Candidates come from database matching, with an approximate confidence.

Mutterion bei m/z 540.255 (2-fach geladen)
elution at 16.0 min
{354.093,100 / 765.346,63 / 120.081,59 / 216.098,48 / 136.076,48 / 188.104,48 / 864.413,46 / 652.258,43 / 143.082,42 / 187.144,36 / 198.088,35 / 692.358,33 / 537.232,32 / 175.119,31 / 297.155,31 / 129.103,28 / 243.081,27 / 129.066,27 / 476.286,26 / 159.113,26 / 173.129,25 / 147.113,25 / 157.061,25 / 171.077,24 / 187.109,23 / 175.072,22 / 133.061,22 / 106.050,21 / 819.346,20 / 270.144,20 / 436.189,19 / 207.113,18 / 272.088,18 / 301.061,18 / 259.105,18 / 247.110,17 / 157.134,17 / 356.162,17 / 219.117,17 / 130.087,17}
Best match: NTVLDTC(+57.02)EK (prob. 0.99)
Modifications: carbamidomethylation on C7
Molecular formula: C43H74N12O18S
Explained intensity: 35%
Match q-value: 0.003
Observed mass: 1078.495 Da
Stretches of unproven order: N1-T2, C7-E8
Matched peaks: 129.103 y(1)-18, 130.087 y(1)-17, 147.113 y(1), 188.104 a(2), 198.088 b(2)-18, 216.098 b(2), 297.155 b(3)-18, 436.189 y(3), 537.232 y(4), 652.258 y(5), 765.346 y(6), 864.413 y(7)

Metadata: Digested with trypsin. Measured on Q Exactive HF (HCD).